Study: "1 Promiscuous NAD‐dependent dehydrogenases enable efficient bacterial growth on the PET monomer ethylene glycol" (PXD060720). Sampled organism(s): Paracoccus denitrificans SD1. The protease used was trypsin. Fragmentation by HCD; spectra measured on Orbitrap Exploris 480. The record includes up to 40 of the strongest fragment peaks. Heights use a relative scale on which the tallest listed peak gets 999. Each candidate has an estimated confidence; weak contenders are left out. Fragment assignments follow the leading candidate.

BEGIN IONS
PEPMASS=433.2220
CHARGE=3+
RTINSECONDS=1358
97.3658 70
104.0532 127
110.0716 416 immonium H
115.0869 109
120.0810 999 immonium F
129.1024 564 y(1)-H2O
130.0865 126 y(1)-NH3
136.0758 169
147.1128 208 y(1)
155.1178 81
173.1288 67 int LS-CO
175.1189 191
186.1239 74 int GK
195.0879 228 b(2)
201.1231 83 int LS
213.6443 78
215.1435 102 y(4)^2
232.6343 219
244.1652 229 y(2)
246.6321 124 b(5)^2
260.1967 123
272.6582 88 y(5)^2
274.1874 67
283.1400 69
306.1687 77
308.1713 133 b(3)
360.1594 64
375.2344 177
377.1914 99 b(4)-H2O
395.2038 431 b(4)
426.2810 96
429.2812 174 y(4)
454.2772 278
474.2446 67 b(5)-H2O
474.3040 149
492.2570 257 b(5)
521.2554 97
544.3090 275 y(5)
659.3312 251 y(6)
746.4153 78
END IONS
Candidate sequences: {"GHLSPFDN[+0.9840]GKPK": "confident"}
Chemical formula: C58H88N16O18 | Intensity explained: 68% | Cleavages seen: 9 of 11 | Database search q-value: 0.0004 | Protein match: Oxidoreductase domain protein (Pden_0315, A1AYT5) | Protein's organism: Paracoccus denitrificans | Precursor neutral mass: 1296.644 Da | Stretches of unproven order: G1-H2, G9-K10